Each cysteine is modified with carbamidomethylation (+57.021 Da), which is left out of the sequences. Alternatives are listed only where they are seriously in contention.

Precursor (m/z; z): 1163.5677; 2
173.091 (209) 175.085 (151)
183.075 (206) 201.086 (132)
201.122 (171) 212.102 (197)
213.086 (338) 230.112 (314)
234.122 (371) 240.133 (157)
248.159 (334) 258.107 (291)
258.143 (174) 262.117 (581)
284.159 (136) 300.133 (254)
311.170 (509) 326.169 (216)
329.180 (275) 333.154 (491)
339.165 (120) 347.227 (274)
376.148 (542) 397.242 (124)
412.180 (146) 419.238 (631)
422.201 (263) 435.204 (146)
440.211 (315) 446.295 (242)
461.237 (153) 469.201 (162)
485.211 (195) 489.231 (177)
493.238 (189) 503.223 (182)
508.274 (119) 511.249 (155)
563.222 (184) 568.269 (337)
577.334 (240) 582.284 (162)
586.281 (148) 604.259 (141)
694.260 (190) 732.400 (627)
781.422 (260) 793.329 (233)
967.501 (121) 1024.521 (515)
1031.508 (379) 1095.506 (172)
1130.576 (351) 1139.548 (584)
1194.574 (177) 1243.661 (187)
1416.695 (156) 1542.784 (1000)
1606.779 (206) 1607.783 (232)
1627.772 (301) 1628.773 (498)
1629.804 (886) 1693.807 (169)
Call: EAGVTAGLPDYIN(deam)GWGFMVVTK - near certain
Formula: C107H160N24O32S
Mass error: -6.1 ppm
Share of listed intensity explained: 41%
Backbone bonds with an ion: 12 of 21
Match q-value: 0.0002
Protein: RagB/SusD domain protein (Fjoh_1561, A5FJL9)
Location: 315-336
Protein's organism: Flavobacterium johnsoniae
Neutral mass: 2325.121 Da
Residues whose order the peaks leave open: E1-A2, V4-G7, P9-I12, G16-F17, T21-K22
Labelled peaks:
173.091 (209) [a2] 175.085 (151) [n/a]
183.075 (206) [b2-H2O] 201.086 (132) [b2]
201.122 (171) [n/a] 212.102 (197) [n/a]
213.086 (338) [n/a] 230.112 (314) [a3]
234.122 (371) [n/a] 240.133 (157) [internal GVT-H2O]
248.159 (334) [y2] 258.107 (291) [b3]
258.143 (174) [internal GVT] 262.117 (581) [n/a]
284.159 (136) [n/a] 300.133 (254) [n/a]
311.170 (509) [n/a] 326.169 (216) [internal LPD]
329.180 (275) [internal AGVT] 333.154 (491) [n/a]
339.165 (120) [b4-H2O] 347.227 (274) [y3]
376.148 (542) [internal PDY] 397.242 (124) [n/a]
412.180 (146) [n/a] 419.238 (631) [n/a]
422.201 (263) [n/a] 435.204 (146) [internal GFMV]
440.211 (315) [b5-H2O] 446.295 (242) [y4]
461.237 (153) [n/a] 469.201 (162) [n/a]
485.211 (195) [n/a] 489.231 (177) [internal LPDY]
493.238 (189) [n/a] 503.223 (182) [n/a]
508.274 (119) [n/a] 511.249 (155) [b6-H2O]
563.222 (184) [n/a] 568.269 (337) [b7-H2O]
577.334 (240) [y5] 582.284 (162) [n/a]
586.281 (148) [b7] 604.259 (141) [internal PDYIN(deam)]
694.260 (190) [n/a] 732.400 (627) [n/a]
781.422 (260) [y7] 793.329 (233) [n/a]
967.501 (121) [y8] 1024.521 (515) [y9]
1031.508 (379) [n/a] 1095.506 (172) [n/a]
1130.576 (351) [n/a] 1139.548 (584) [y10]
1194.574 (177) [n/a] 1243.661 (187) [n/a]
1416.695 (156) [n/a] 1542.784 (1000) [n/a]
1606.779 (206) [n/a] 1607.783 (232) [n/a]
1627.772 (301) [y14] 1628.773 (498) [y14 iso1]
1629.804 (886) [n/a] 1693.807 (169) [n/a]

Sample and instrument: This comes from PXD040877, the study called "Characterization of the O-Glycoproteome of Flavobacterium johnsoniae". The sample originates from Flavobacterium johnsoniae UW101. Sample conditions: strain: UW101; material: soluble fraction; extract: SDS-PAGE gel bands, trypsin digest. Digested with trypsin. Spectra from Orbitrap Fusion Lumos.